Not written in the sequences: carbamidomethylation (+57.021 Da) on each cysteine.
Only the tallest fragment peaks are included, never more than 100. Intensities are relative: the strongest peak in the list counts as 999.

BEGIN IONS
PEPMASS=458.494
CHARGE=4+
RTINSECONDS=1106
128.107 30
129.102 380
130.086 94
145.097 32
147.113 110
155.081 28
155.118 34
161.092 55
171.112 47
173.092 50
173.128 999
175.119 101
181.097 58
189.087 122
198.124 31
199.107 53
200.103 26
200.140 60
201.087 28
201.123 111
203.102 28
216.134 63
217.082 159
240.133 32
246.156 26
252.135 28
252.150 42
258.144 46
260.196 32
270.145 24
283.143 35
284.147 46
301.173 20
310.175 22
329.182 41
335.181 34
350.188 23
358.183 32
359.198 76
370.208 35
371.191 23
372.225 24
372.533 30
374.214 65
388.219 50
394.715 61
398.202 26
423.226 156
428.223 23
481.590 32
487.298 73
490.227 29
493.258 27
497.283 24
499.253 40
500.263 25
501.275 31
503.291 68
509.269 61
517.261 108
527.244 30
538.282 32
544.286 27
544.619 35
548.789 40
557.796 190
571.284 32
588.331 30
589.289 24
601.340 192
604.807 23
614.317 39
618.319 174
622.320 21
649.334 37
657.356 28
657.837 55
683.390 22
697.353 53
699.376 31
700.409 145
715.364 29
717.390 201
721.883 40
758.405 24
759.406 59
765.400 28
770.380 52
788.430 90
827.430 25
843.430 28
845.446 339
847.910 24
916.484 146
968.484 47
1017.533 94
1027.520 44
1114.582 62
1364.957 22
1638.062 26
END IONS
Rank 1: SLTSKAEPTAGAVDRAEK 0.99
Mods: none; Chemical formula: C76H131N23O29; Species: Homo sapiens; Precursor neutral mass: 1829.947 Da; Order taken from the database: S1-L2, R15-E17
Peak annotations: 147.113 -> y1, 503.291 -> y4, 252.150 -> y4^2+, 618.319 -> y5, 788.430 -> y7, 394.715 -> y7^2+, 845.446 -> y8, 423.226 -> y8^2+, 916.484 -> y9, 1017.533 -> y10, 509.269 -> y10^2+, 622.320 -> y12^2+, 657.837 -> y13^2+, 721.883 -> y14^2+, 481.590 -> y14^3+, 765.400 -> y15^2+, 544.286 -> y16^3+, 201.123 -> b2, 588.331 -> b6, 359.198 -> b7^2+, 1114.582 -> b12, 557.796 -> b12^2+, 129.102 -> y1-H2O, 130.086 -> y1-NH3, 258.144 -> y2-H2O, 329.182 -> y3-H2O, 827.430 -> y8-H2O, 371.191 -> b4-H2O, 699.376 -> b7-H2O, 350.188 -> b7-H2O^2+, 548.789 -> b12-H2O^2+, 173.128 -> a2, 145.097 -> int TA-CO, 155.081 -> int TA-H2O, 161.092 -> int TS-CO, 171.112 -> int AV, 173.092 -> int TA, 181.097 -> int PT-H2O, 189.087 -> int TS, 198.124 -> int SK-H2O, 199.107 -> int PT, 200.103 -> int AGA, 200.140 -> int KA, 201.087 -> int AE, 216.134 -> int SK, 252.135 -> int PTA-H2O, 270.145 -> int PTA, 388.219 -> int TSKA, 398.202 -> int PTAGA, 544.619 -> y16^3+ iso1
Probable co-eluting peptide: SEVNLAQR [z=2] - 175.119 -> y1, 217.082 -> b2, 374.214 -> y3, 487.298 -> y4, 601.340 -> y5, 614.317 -> b6, 700.409 -> y6

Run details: organism=Homo sapiens. Recorded for this sample: clinical group: histologically normal; time: fetal; material: ovary; extract: basic reversed-phase peptide fractionation; method: basic reversed-phase fractionation, LTQ Orbitrap Elite; fraction: 24. The peptides come from proteins digested with trypsin. Peptide fragmentation: HCD.